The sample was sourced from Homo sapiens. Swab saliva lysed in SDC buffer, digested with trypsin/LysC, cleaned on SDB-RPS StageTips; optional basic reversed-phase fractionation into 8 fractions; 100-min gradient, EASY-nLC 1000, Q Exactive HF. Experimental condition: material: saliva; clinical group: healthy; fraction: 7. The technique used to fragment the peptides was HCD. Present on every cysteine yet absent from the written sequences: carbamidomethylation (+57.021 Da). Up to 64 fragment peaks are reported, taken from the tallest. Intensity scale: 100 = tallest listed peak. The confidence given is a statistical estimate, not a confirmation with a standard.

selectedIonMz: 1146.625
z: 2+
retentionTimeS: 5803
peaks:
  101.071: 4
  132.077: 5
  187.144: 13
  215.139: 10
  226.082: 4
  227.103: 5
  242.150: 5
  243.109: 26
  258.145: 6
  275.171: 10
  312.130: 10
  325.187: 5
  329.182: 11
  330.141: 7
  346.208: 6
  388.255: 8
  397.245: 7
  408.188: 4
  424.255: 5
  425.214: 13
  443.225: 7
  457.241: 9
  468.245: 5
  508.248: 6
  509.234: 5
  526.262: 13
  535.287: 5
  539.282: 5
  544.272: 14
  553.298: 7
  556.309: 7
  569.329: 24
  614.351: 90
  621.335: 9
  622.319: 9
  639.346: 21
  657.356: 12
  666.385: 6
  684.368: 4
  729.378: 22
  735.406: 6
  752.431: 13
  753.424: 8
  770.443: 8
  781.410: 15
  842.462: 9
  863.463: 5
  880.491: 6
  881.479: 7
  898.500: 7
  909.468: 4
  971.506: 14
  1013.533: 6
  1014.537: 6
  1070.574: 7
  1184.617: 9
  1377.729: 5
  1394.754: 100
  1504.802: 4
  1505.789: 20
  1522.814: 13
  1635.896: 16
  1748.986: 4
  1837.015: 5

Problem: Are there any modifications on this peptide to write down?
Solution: No, there is none to report.

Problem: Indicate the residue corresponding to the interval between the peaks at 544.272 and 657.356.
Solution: The spacing of 113.084 matches leucine or isoleucine (L/I), whose residue mass is 113.084.

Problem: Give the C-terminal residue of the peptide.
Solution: Lysine, i.e. K.

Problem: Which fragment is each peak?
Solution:
| m/z | ion |
|---|---|
| 275.171 | y2 +QK |
| 388.255 | y3 +I |
| 614.351 | y5 +PE |
| 729.378 | y6 +D |
| 842.462 | y7 +I |
| 971.506 | y8 +E |
| 1070.574 | y9 +V |
| 1184.617 | y10 +N |
| 1394.754 | y12 +PL |
| 1522.814 | y13 +Q |
| 1635.896 | y14 +L |
| 1748.986 | y15 +L |
| 215.139 | b2 +TI |
| 329.182 | b3 +N |
| 457.241 | b4 +Q |
| 544.272 | b5 +S |
| 657.356 | b6 +L |
| 770.443 | b7 +L |
| 898.500 | b8 +Q |
| 258.145 | y2-NH3 |
| 1377.729 | y12-NH3 |
| 1504.802 | y13-H2O |
| 1505.789 | y13-NH3 |
| 526.262 | b5-H2O |
| 639.346 | b6-H2O |
| 752.431 | b7-H2O |
| 880.491 | b8-H2O |
| 881.479 | b8-NH3 |
| 187.144 | a2 |
| 227.103 | PE internal |
| 242.150 | LQ internal |
| 243.109 | NQ internal |
| 312.130 | NQS-H2O internal |
| 325.187 | PLN internal |
| 330.141 | NQS internal |
| 424.255 | PLNV internal |
| 443.225 | INQS internal |
| 468.245 | PEIQ internal |
| 553.298 | PLNVE internal |
| 666.385 | PLNVEI internal |
| 101.071 | imm Q |

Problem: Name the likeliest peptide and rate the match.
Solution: TINQSLLQPLNVEIDPEIQK
Est. probability: 0.99

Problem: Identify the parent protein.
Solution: Keratin, type II cytoskeletal 1 (KRT1, P04264), residues 156 to 175.